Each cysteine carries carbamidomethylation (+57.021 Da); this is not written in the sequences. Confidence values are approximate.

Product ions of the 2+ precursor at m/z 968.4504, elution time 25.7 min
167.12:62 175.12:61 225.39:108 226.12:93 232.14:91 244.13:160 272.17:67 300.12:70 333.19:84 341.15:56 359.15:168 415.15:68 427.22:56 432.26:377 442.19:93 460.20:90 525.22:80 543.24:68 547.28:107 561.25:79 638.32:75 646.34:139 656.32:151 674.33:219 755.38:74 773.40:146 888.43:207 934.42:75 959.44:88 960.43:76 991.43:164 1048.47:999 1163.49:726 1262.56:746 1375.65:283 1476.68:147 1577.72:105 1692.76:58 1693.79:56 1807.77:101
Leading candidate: KDDTTIVDGGGNSEDVTGR, 0.99
Mods: none | Chemical formula: C76H126N24O35 | Calculated monoisotopic mass: 1934.8817 Da | Backbone bonds with an ion: 15 of 18 | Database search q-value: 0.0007 | Observed mass: 1934.886 Da | Cleavage: one end was not made by the enzyme
Ions assigned:
y1+	175.12
b2-H2O+	226.12
y2+	232.14
b2+	244.13
y3+	333.19
b3-H2O+	341.15
b3+	359.15
y4+	432.26
b4-H2O+	442.19
b4+	460.20
b5-H2O+	543.24
y5+	547.28
b5+	561.25
a6+	646.34
b6-H2O+	656.32
b6+	674.33
b7-H2O+	755.38
b7+	773.40
b8+	888.43
y9+	934.42
precursor-H2O++	959.44
y10+	991.43
y11+	1048.47
y12+	1163.49
y13+	1262.56
y14+	1375.65
y15+	1476.68
y16+	1577.72
y17+	1692.76
y18+	1807.77

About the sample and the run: Taxonomy: Streptomyces peucetius subsp. caesius. Digest: trypsin. Run on Q Exactive HF, fragmented with HCD.